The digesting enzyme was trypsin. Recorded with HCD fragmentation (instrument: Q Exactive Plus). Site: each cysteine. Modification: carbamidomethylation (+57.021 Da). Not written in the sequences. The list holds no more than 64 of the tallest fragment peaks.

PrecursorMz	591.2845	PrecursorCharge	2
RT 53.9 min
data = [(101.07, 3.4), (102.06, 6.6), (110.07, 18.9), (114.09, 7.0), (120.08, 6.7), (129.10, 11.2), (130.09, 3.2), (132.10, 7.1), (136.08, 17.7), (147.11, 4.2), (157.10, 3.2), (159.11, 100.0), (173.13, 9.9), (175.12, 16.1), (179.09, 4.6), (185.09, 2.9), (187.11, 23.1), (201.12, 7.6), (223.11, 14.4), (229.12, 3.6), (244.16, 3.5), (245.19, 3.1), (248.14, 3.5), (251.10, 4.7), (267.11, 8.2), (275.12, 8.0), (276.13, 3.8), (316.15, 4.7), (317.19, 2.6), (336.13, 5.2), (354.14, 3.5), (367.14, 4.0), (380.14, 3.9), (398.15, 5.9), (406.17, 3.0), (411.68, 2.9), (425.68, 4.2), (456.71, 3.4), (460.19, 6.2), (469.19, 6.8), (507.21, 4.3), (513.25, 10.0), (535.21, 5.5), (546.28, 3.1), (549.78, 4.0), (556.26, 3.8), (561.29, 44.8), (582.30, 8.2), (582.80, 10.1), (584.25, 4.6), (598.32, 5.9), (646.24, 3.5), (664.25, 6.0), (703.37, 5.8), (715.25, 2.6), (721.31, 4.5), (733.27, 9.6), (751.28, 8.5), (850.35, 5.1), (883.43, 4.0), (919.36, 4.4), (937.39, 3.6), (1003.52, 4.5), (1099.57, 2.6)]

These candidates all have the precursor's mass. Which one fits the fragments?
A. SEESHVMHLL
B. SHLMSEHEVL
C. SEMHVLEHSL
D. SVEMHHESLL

Candidate D: SVEMHHESLL. The b and y ions that match come to 4 for A, 3 for B, 3 for C and 11 for D.

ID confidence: 99%
Peak annotations: 102.06 Imm-E; 110.07 Imm-H; 114.09 y(1)-H2O; 132.10 y(1); 159.11 a(2); 187.11 b(2); 245.19 y(2); 316.15 b(3); 336.13 internal HES-H2O; 354.14 internal HES; 380.14 internal EMH-H2O; 398.15 internal EMH; 406.17 internal MHH; 425.68 b(7)++; 460.19 b(8)-H2O++; 469.19 b(8)++; 535.21 internal EMHH; 556.26 a(5); 584.25 b(5); 598.32 y(5); 721.31 b(6); 850.35 b(7); 919.36 b(8)-H2O; 937.39 b(8)